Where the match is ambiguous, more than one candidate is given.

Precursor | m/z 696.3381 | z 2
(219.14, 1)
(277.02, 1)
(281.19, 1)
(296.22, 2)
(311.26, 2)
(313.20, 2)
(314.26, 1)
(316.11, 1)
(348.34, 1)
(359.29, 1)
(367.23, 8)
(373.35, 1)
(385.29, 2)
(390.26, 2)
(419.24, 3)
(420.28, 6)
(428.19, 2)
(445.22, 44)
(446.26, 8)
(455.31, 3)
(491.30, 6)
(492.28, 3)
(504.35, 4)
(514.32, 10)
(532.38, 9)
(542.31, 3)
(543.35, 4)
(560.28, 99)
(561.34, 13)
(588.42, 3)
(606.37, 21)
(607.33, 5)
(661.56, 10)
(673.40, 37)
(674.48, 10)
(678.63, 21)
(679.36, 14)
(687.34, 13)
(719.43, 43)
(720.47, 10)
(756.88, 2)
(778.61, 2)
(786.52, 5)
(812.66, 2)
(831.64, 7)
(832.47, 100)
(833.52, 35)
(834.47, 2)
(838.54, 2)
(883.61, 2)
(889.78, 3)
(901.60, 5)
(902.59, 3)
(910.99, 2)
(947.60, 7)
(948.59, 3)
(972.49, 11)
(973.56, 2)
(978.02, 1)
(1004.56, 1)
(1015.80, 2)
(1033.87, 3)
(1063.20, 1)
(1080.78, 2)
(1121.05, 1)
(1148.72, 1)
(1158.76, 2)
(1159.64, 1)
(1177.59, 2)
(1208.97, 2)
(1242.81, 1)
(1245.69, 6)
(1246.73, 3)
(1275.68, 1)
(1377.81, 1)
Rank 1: (fo)-VYEADLLDPNSK - 0.90
PTMs: formylation on the N-terminus
Elemental formula: C61H94N14O23
Mass error: +0.0 ppm
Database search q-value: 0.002
Residues whose order the peaks leave open: V1-E3, P9-S11
Ion assignments: 420.28 = b3, 445.22 = y4, 446.26 = y4 iso1, 491.30 = b4, 492.28 = b4 iso1, 543.35 = y5-NH3, 560.28 = y5, 561.34 = y5 iso1, 588.42 = b5-H2O, 606.37 = b5, 607.33 = b5 iso1, 673.40 = y6, 674.48 = y6 iso1, 687.34 = parent-H2O^2, 719.43 = b6, 720.47 = b6 iso1, 786.52 = y7, 832.47 = b7, 833.52 = b7 iso1, 901.60 = y8, 902.59 = y8 iso1, 947.60 = b8, 948.59 = b8 iso1, 972.49 = y9, 973.56 = y9 iso1, 1245.69 = b11

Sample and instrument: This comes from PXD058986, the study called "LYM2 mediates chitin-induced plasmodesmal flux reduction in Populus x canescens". The sample material stems from Populus tremula x Populus alba. Sample details: strain: INRA 717-1B4; material: leaf; extract: chitin bead affinity pull-down, SDS-PAGE gel slice in-gel tryptic digest. Protease: trypsin. Acquisition was done on LTQ Orbitrap Velos. The fragment scans are low resolution (about ±0.5 m/z).